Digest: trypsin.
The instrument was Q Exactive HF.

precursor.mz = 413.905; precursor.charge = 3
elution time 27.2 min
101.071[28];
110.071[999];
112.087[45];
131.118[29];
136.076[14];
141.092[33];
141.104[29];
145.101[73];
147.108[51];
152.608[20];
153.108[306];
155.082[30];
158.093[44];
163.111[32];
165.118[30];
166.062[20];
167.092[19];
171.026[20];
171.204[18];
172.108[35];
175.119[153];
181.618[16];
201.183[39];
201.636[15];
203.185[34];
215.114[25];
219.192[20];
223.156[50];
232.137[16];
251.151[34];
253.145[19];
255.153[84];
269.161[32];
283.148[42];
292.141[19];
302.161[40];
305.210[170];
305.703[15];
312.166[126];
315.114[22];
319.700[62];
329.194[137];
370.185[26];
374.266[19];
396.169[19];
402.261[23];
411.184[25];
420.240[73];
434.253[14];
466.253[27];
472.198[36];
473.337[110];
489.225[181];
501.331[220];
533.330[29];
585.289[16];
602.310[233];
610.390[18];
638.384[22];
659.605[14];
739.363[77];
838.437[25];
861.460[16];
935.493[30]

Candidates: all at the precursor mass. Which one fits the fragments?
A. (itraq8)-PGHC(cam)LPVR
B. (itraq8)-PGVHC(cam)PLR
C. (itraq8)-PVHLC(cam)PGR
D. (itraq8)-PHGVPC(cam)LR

Choose C, (itraq8)-PVHLC(cam)PGR.

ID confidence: very high
Annotation:
* 175.119 = y1
* 232.137 = y2
* 329.194 = y3
* 489.225 = y4
* 602.310 = y5
* 739.363 = y6
* 370.185 = y6^2
* 838.437 = y7
* 402.261 = b1
* 501.331 = b2
* 638.384 = b3
* 319.700 = b3^2
* 158.093 = y1-NH3
* 215.114 = y2-NH3
* 312.166 = y3-NH3
* 472.198 = y4-NH3
* 585.289 = y5-NH3
* 374.266 = a1
* 473.337 = a2
* 610.390 = a3
* 155.082 = internal-PG
* 223.156 = internal-HL-CO
* 251.151 = internal-HL
* 315.114 = internal-C(cam)PG
* 110.071 = imm H
* 112.087 = imm R-NH3
* 305.210 = intact tag